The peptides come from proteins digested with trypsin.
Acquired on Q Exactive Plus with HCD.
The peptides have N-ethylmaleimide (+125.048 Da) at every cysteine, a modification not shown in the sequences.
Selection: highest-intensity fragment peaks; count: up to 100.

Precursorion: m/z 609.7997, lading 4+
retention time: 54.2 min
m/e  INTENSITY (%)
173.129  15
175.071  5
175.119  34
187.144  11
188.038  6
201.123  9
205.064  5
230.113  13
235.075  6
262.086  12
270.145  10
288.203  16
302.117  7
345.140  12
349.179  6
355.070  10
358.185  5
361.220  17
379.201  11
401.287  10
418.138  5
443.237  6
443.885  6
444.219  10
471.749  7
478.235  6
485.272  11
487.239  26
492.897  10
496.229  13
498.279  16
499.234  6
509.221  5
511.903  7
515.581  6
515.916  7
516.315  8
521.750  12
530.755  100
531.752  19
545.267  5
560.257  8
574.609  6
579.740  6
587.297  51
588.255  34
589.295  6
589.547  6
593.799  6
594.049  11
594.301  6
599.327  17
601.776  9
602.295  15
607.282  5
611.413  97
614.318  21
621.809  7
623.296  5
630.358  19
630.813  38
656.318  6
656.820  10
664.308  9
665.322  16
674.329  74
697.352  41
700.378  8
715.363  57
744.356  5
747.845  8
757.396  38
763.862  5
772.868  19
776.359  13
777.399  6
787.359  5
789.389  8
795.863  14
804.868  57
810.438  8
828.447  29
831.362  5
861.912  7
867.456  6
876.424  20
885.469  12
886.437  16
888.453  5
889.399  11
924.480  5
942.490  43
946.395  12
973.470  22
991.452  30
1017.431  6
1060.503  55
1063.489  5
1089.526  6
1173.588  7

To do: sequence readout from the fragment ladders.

In neutral form, the 4+ precursor at m/z 609.7997 has a mass of 2435.170 Da.

y ions, from the C-terminus, starting at water plus a proton (19.018):
y1 175.119: +156.101 = R
y3 361.220: +186.101 = a gap, perhaps S + V
y4 498.279: +137.059 = H
y5 599.327: +101.048 = T
y6 700.378: +101.051 = T
y7 757.396: +57.018 = G
y8 886.437: +129.041 = E
y9 973.470: +87.033 = S
y10 1060.503: +87.033 = S
y11 1173.588: +113.085 = L/I
Gap from the last y ion to MH+: 1262.59 = residues not identified by this step

b ladder, read from the N-terminal end, beginning with a proton (1.007):
b 485.272: +484.265 = residues not identified by this step
b 614.318: +129.046 = E
b 715.363: +101.045 = T
b 828.447: +113.084 = L/I
b 885.469: +57.022 = G
b 942.490: +57.021 = G
b 1089.526: +147.036 = M(+15.99)

Given the precursor mass, the b ion at 1089.526 and the y ion at 1173.588 break bonds that are 174.07 apart: possibly S + S

What the steps support is {484.265}ETLGGM(ox){174.07}LSSEGTTH{186.101}R; they leave the rest open. Read L as L or I.

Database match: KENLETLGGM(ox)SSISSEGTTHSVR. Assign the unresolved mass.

484.265 Da is KENL, whose residues add up to 484.265.
174.07 Da is SS, whose residues add up to 174.064.
186.101 Da is SV, whose residues add up to 186.100.
The peptide's calculated mass is 2435.160 Da.

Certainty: 99%
Peak labels:
| m/z | ion |
|---|---|
| 173.129 | internal-SI-CO |
| 175.071 | internal-SS |
| 175.119 | y1 |
| 201.123 | internal-SI |
| 205.064 | internal-GM(ox) |
| 235.075 | internal-M(ox)S |
| 262.086 | internal-GGM(ox) |
| 349.179 | b6-H2O^2 |
| 358.185 | b6^2 |
| 361.220 | y3 |
| 379.201 | y7^2 |
| 443.237 | b8^2 |
| 471.749 | b9^2 |
| 478.235 | y9-H2O^2 |
| 485.272 | b4 |
| 487.239 | y9^2 |
| 498.279 | y4 |
| 521.750 | y10-H2O^2 |
| 530.755 | y10^2 |
| 545.267 | b10^2 |
| 574.609 | y17^3 |
| 587.297 | y11^2 |
| 593.799 | precursor-CH4SO^4 |
| 594.049 | precursor-CH4SO^4 M+1 |
| 594.301 | precursor-CH4SO^4 M+2 |
| 599.327 | y5 |
| 614.318 | b5 |
| 621.809 | y12-H2O^2 |
| 623.296 | b12-H2O^2 |
| 630.813 | y12^2 |
| 665.322 | y13-H2O^2 |
| 674.329 | y13^2 |
| 697.352 | b6-H2O |
| 700.378 | y6 |
| 715.363 | b6 |
| 744.356 | y15-CH4SO^2 |
| 747.845 | y14^2 |
| 757.396 | y7 |
| 772.868 | y16-CH4SO^2 |
| 776.359 | y15^2 |
| 795.863 | y16-H2O^2 |
| 804.868 | y16^2 |
| 810.438 | b7-H2O |
| 828.447 | b7 |
| 867.456 | b8-H2O |
| 885.469 | b8 |
| 886.437 | y8 |
| 924.480 | b9-H2O |
| 942.490 | b9 |
| 973.470 | y9 |
| 1060.503 | y10 |
| 1089.526 | b10 |
| 1173.588 | y11 |